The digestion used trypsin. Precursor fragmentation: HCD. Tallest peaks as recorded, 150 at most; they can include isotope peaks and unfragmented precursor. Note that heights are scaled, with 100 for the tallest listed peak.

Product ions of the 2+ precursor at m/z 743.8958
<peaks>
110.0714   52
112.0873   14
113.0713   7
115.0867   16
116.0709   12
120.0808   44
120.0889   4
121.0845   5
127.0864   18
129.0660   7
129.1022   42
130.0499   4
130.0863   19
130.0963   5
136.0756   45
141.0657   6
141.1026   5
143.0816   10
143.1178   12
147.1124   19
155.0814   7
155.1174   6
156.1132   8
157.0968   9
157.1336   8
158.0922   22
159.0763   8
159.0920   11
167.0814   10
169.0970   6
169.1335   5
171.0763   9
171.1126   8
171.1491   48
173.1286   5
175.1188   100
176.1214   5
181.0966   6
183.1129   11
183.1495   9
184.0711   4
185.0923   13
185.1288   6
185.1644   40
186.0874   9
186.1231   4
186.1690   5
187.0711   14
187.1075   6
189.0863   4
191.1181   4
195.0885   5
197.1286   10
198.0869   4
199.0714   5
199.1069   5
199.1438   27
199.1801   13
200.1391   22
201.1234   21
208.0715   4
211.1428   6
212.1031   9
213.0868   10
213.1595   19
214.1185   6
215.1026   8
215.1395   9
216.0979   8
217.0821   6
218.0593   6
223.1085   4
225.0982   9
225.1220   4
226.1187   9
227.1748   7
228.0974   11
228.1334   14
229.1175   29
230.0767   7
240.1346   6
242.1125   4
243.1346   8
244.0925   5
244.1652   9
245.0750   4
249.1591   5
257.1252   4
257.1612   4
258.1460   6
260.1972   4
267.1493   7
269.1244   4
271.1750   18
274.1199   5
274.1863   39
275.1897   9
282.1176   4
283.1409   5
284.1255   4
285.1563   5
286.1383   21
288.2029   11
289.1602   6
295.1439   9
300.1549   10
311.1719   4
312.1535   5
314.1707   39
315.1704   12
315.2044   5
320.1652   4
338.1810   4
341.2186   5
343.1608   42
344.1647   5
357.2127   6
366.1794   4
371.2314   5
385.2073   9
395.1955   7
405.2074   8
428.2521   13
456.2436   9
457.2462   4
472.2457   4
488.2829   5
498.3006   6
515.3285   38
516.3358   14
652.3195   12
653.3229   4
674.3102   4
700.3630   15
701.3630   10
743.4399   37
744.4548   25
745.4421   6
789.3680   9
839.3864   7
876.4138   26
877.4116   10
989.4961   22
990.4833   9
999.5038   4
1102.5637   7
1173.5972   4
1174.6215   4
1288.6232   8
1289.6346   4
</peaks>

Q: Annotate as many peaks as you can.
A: 110.07 is H immonium, 112.09 is R-NH3 immonium, 120.08 is F immonium, 121.08 is F immonium M+1, 158.09 is y1-NH3, 171.15 is a2, 175.12 is y1, 176.12 is y1 M+1, 199.14 is b2, 271.18 is y2-NH3, 282.12 is SHG internal, 286.14 is VDA internal, 288.20 is y2, 300.15 is DAI internal, 314.17 is b3, 338.18 is ISH internal, 357.21 is a4, 385.21 is b4, 395.20 is y6^2, 652.32 is y5, 653.32 is y5 M+1, 876.41 is y7, 877.41 is y7 M+1, 989.50 is y8

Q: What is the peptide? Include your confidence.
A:
1. VVDAIISHGC[Carbamidomethyl]FLR: 99%